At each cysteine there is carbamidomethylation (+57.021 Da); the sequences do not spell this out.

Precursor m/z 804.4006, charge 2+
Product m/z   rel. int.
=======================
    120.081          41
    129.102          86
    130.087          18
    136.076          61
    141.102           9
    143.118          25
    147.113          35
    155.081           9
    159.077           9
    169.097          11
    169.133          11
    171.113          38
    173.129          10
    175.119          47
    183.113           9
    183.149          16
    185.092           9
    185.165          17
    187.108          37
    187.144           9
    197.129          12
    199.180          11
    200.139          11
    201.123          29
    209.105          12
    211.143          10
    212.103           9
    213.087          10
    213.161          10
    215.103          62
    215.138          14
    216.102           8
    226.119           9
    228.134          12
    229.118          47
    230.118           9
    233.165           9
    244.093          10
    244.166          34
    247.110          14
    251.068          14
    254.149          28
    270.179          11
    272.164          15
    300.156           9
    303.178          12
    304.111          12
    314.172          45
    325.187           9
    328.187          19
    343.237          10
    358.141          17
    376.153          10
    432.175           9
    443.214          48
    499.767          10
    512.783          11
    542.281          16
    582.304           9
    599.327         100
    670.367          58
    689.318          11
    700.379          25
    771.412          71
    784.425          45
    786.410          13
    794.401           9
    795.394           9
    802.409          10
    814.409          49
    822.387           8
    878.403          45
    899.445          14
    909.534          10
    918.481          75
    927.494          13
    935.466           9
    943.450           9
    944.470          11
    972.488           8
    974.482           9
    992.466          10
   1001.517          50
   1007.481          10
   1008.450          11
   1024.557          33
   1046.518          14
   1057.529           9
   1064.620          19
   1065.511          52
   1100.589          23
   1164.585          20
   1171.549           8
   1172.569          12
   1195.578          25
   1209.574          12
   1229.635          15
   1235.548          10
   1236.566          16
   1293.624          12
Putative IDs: {"VAVEYFDPSPEVQK": "99%"}
Modified residues: none; Cleavages seen: 8 of 13; Residues the ladder does not order: V1-A2, P8-S9, P10-Q13
Matched peaks:
mz,ion
147.113,y1+
784.425,y7+
899.445,y8+
1046.518,y9+
1209.574,y10+
171.113,b2+
270.179,b3+
1008.450,b9+
129.102,y1-H2O+
130.087,y1-NH3+
143.118,a2+
795.394,p-H2O++
120.081,immonium F
136.076,immonium Y

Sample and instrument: Derived from Pocillopora acuta. Experimental condition: material: whole larvae (pool of 10); time: planula larva. The proteins had been digested by trypsin. MS instrument: Q Exactive HF | fragmentation: HCD.